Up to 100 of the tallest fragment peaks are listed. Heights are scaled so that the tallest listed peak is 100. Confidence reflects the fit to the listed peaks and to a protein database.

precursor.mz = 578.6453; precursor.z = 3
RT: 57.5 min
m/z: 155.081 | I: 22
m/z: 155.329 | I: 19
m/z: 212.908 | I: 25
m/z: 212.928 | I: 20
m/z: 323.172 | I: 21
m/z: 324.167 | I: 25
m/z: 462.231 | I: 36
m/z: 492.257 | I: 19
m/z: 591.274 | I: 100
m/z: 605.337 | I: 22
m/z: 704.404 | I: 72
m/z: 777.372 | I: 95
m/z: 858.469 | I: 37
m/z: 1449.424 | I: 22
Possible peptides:
1. SVHPALVPGVSVEETGR 0.99
Chemical formula: C75H124N22O25
Calculated monoisotopic mass: 1732.9108 Da
Labelled peaks: {"internal PG": 155.081, "b3": 324.167, "y4": 462.231, "b5": 492.257, "y5": 591.274, "b6": 605.337, "b7": 704.404, "y7": 777.372, "b9": 858.469}

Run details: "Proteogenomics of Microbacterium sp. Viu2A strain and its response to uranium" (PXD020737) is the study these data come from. The sample analysed here came from Microbacterium sp. Proteins separated briefly by SDS-PAGE, excised as polyacrylamide bands, trypsin-digested; peptides analysed by nanoLC-MS/MS on a Q Exactive HF with a 180-min gradient. Sample details: strain: Viu2A. The enzyme used for digestion was trypsin. Data acquired on Q Exactive HF.